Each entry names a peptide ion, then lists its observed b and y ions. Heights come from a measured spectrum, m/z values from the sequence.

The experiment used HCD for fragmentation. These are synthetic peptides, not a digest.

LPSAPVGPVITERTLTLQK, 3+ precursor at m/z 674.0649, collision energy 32
147.113,7 y1
211.144,13 b2
275.171,7 y2
298.176,11 b3
369.213,11 b4
388.255,4 y3
489.303,3 y4
545.317,1 y9^2+
601.859,1 y10^2+
622.356,1 b7
699.919,13 y12^2+
709.904,1 b14^2+
728.430,41 y13^2+
777.964,12 y14^2+
816.970,2 b16^2+
818.477,6 b9
826.491,100 y15^2+
859.536,2 y7
862.009,20 y16^2+
905.525,32 y17^2+
954.052,6 y18^2+
988.579,2 y8
1089.626,6 y9
1202.710,4 y10
1398.832,4 y12
1455.853,5 y13

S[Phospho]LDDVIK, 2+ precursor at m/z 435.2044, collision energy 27
147.113,30 y1
260.197,14 y2
351.705,2 y6^2+
359.265,6 y3
474.292,13 y4
589.319,100 y5
702.403,21 y6

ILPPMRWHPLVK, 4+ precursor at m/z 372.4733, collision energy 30
147.113,28 y1
227.175,15 b2
228.663,14 y4^2+
246.181,23 y2
359.265,2 y3
388.555,11 y9^3+
420.906,43 y10^3+
456.318,29 y4
516.284,4 b8^2+
533.803,5 y8^2+
582.329,100 y9^2+
630.855,9 y10^2+
779.456,1 y6

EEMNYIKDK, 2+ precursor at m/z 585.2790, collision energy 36
147.113,53 y1
259.092,52 b2
262.140,92 y2
390.235,100 y3
503.319,60 y4
666.382,47 y5
780.425,72 y6
911.466,33 y7

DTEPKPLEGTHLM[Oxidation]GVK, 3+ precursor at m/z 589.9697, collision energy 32
147.113,27 y1
217.082,35 b2
246.181,2 y2
303.203,6 y3
346.124,6 b3
350.694,20 y6^2+
401.218,7 y7^2+
429.729,17 y8^2+
450.238,9 y4
494.250,4 y9^2+
550.792,4 y10^2+
563.322,20 y5
571.272,2 b5
599.318,100 y11^2+
603.293,10 b11^2+
659.836,5 b12^2+
663.366,17 y12^2+
668.325,2 b6
700.381,14 y6
711.892,63 y13^2+
733.353,6 b13^2+
761.864,15 b14^2+
776.414,4 y14^2+
781.409,2 b7
801.429,4 y7
811.398,9 b15^2+
858.450,15 y8
910.452,5 b8
967.473,4 b9
987.493,11 y9
1068.521,5 b10
1100.577,2 y10
1197.630,31 y11

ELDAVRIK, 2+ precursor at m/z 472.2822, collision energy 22
147.113,13 y1
243.134,35 b2
260.197,6 y2
293.705,18 y5^2+
351.219,26 y6^2+
358.161,10 b3
407.761,34 y7^2+
416.298,25 y3
429.198,5 b4
515.366,26 y4
528.266,3 b5
586.404,35 y5
684.367,5 b6
701.430,100 y6
797.452,9 b7
814.515,2 y7

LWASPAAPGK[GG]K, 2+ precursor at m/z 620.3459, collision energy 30
147.113,4 y1
300.171,70 b2
371.208,25 b3
389.251,3 y2
391.730,15 y7^2+
435.246,6 y8^2+
446.272,3 y3
458.240,11 b4
470.764,1 y9^2+
543.325,77 y4
555.293,3 b5
563.804,3 y10^2+
614.362,18 y5
685.399,9 y6
697.367,2 b7
782.452,100 y7
794.420,4 b8
869.484,49 y8
940.521,85 y9
1126.600,2 y10

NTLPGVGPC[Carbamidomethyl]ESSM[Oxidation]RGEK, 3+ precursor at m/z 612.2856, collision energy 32
147.113,2 y1
216.098,17 b2
329.182,6 b3
598.755,5 y10^2+
627.266,16 y11^2+
676.800,5 y12^2+
705.311,10 y13^2+
753.837,100 y14^2+
810.377,11 y7
939.420,1 y8
1196.503,3 y10
1253.525,5 y11

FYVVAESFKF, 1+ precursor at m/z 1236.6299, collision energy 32
294.181,34 y2
311.139,100 b2
410.207,98 b3
441.250,11 y3
509.276,25 b4
528.282,25 y4
580.313,17 b5
657.324,20 y5
709.356,12 b6
728.361,28 y6
796.388,13 b7
827.430,17 y7
926.498,8 y8
943.456,3 b8
1071.551,3 b9
1089.562,6 y9

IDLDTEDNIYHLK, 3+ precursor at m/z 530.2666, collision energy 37
147.113,18 y1
229.118,100 b2
260.197,29 y2
342.202,2 b3
397.256,57 y3
457.229,4 b4
558.277,5 b5
560.319,54 y4
566.785,5 y9^2+
624.299,4 y10^2+
673.403,11 y5
787.446,14 y6
902.473,23 y7
1031.516,12 y8
1132.563,12 y9
1247.590,12 y10

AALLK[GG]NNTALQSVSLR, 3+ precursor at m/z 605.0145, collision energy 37
143.081,19 b2
175.119,31 y1
256.166,38 b3
288.203,7 y2
369.250,3 b4
375.235,39 y3
474.303,23 y4
561.336,100 y5
611.388,5 b5
689.394,100 y6
802.478,62 y7
839.473,6 b7
873.515,34 y8
974.563,16 y9
1011.558,7 b9
1088.606,11 y10
1202.649,17 y11

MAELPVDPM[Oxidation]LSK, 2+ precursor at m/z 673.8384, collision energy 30
147.113,1 y1
203.085,34 b2
234.145,2 y2
332.127,85 b3
347.229,1 y3
445.212,11 b4
451.736,25 y8^2+
508.278,6 y9^2+
591.317,37 y5
641.333,1 b6
706.344,9 y6
756.360,3 b7
805.412,5 y7
902.465,100 y8
1015.549,9 y9
1144.592,4 y10
1215.629,2 y11

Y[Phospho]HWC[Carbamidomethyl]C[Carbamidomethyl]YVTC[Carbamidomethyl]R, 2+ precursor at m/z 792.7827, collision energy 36
175.119,14 y1
381.096,100 b2
436.197,10 y3
535.266,5 y4
567.175,15 b3
671.268,9 y9^2+
698.329,5 y5
727.206,3 b4
858.360,17 y6
1018.390,43 y7
1204.470,64 y8

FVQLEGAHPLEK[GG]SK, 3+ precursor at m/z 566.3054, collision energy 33
147.113,10 y1
234.145,10 y2
247.144,24 b2
375.203,13 b3
408.235,12 y6^2+
476.283,13 y3
476.764,16 y7^2+
512.283,3 y8^2+
540.793,24 y9^2+
605.325,46 y4
661.857,51 y11^2+
725.886,31 y12^2+
775.420,10 y13^2+
815.462,100 y6
952.521,16 y7
1023.558,3 y8
1080.580,10 y9
1209.622,13 y10